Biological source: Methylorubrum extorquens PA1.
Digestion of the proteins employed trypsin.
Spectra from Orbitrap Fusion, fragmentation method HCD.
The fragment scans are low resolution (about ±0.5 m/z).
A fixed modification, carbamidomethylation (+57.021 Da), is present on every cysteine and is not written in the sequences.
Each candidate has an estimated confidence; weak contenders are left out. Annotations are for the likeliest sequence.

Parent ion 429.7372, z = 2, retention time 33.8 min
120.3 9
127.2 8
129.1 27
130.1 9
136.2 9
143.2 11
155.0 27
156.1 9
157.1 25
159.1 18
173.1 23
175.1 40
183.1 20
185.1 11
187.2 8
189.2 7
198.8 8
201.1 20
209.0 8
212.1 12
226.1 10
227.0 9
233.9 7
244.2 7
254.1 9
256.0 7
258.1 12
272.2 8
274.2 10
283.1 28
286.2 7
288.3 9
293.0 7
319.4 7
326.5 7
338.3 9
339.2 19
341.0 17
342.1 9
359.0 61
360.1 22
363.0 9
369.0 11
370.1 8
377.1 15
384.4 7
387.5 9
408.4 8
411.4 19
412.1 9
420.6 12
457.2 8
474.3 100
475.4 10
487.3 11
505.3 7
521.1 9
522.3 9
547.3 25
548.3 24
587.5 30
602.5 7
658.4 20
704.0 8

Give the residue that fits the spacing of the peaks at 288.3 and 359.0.
Gap: 70.7 | Match: alanine (A) | Residue mass: 71.0

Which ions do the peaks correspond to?
175.1: y_1, 288.3: y_2, 359.0: y_3, 474.3: y_4, 587.5: y_5, 658.4: y_6, 201.1: b_2, 272.2: b_3, 157.1: y_1-H2O, 183.1: b_2-H2O, 254.1: b_3-H2O, 173.1: a_2, 244.2: a_3, 475.4: y_4 iso1

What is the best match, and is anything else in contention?
EAAIDAIR (confidence 99%)

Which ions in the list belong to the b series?
b2 and b3.

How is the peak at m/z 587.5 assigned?
m/z 587.5: y_5, the last 5 residues (IDAIR), charge 1+.

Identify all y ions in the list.
y1, y2, y3, y4, y5 and y6.